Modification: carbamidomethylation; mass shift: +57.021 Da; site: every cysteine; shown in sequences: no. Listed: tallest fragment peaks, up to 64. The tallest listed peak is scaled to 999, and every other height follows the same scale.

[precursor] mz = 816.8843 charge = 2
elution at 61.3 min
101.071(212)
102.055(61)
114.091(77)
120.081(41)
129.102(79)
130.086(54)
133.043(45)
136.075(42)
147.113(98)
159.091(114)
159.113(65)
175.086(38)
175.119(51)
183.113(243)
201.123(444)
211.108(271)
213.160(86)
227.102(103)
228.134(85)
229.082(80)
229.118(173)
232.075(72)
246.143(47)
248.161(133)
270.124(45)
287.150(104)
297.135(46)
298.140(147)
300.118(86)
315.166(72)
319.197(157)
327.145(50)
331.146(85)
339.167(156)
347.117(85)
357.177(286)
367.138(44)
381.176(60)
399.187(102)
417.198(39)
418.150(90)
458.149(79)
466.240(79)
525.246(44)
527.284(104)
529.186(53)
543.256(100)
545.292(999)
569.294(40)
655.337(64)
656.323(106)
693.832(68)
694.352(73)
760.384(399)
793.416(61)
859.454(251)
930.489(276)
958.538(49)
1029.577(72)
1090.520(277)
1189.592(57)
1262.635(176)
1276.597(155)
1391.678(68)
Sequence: (ac)-SVQWCAVSQPEATK
Chance of being right: 99%
Mods: acetylation on the N-terminus
Theoretical neutral mass: 1631.7614 Da
Matched intensity: 73%
Organism: Homo sapiens
Observed mass: 1631.754 Da
Assigned peaks: 101.07: imm(Q), 102.06: a_1+, 129.10: y_1-H2O+, 130.09: y_1-NH3+, 133.04: imm(C(cam)), 147.11: y_1+, 159.09: imm(W), 201.12: a_2+, 211.11: b_2-H2O+, 227.10: internal PE, 228.13: internal VQ, 229.12: b_2+, 232.08: internal CA, 248.16: y_2+, 298.14: internal PEA, 315.17: internal VSQ, 319.20: y_3+, 331.15: internal CAV, 339.17: b_3-H2O+, 347.12: internal WC, 357.18: b_3+, 399.19: internal PEAT, 525.25: b_4-H2O+, 527.28: y_5-H2O+, 543.26: b_4+, 545.29: y_5+, 655.34: y_6-H2O+, 656.32: y_6-NH3+, 693.83: y_12-H2O++, 760.38: y_7+, 859.45: y_8+, 930.49: y_9+, 1090.52: y_10+, 1276.60: y_11+

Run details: organism=Homo sapiens. Proteolytic enzyme: trypsin. Fragmentation type: HCD.